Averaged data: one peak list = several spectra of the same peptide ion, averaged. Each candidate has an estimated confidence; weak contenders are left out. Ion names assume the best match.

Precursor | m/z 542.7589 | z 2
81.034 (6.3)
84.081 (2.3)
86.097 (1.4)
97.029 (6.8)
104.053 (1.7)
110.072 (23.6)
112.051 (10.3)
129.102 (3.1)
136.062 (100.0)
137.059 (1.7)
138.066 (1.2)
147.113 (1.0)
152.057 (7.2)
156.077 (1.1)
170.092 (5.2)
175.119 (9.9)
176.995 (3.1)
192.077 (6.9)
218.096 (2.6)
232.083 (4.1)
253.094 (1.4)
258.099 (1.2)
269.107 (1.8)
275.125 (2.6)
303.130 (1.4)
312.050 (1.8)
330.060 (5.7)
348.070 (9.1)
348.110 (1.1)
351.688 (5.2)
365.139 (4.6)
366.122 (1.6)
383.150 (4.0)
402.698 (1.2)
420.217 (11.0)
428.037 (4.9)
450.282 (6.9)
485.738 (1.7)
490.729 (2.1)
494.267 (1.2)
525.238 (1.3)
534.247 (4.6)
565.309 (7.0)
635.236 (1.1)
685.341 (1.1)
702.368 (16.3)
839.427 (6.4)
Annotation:
175.119  y1 +R
450.282  y3 +FK
565.309  y4 +D
702.368  y5 +H
351.688  y5++
839.427  y6 +H
420.217  y6++
485.738  y7++ +M
383.150  b3 +NMH
635.236  b5 +HD
685.341  y5-NH3
365.139  b3-H2O
366.122  b3-NH3
218.096  a2
534.247  precursor-NH3++
84.081  imm K-NH3
104.053  imm M
110.072  imm H
Hits:
- NMHHDFKR (0.99)
Mods: none
Bonds covered: 6 of 7
From protein: Carboxy-S-adenosyl-L-methionine synthase (cmoA, P76290)
Position in protein: 179-186
Order not fixed by the main ion series: F6-K7

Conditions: The sample derives from Escherichia coli. Spectra were acquired by HCD fragmentation.